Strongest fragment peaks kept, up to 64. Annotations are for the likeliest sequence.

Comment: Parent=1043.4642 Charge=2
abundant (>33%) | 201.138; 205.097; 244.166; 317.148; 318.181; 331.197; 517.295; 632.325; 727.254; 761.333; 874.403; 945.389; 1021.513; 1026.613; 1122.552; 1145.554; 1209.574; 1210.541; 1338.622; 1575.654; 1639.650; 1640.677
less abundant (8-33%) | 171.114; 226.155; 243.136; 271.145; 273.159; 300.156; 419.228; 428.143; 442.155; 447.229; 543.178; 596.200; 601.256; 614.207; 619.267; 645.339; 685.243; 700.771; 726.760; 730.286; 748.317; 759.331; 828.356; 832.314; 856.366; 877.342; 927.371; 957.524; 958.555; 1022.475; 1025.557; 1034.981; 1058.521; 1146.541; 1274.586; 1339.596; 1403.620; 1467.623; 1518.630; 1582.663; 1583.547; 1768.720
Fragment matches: 244.166 -> y2 +PK, 331.197 -> y3 +S, 517.295 -> y5 +SV, 632.325 -> y6 +D, 1122.552 -> y10, 1209.574 -> y11 +S, 1338.622 -> y12 +E, 1467.623 -> y13 +E, 1582.663 -> y14 +D, 1768.720 -> y16 +EG, 205.097 -> b2 +FG, 318.181 -> b3 +L, 447.229 -> b4 +E, 619.267 -> b6 +GD, 748.317 -> b7 +E, 877.342 -> b8 +E, 226.155 -> y2-H2O, 601.256 -> b6-H2O, 419.228 -> a4, 300.156 -> internal GLE
Possible sequences: {"FGLEGDEESTM[Oxidation]LEDSVSPK": "secure, 99%"}
Modified residues: oxidation on M11
Molecular formula: C87H136N20O37S
Monoisotopic mass: 2084.9096 Da
Matched intensity: 34%
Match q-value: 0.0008
Organism: Homo sapiens
Precursor neutral mass: 2084.914 Da
Order not shown by the fragments: F1-G2, T10-E13, S15-V16, P18-K19

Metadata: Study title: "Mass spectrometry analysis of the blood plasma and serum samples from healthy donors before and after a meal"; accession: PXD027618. The sample material stems from Homo sapiens. The analysis was done without digesting the sample with a protease. Instrument = Q Exactive HF.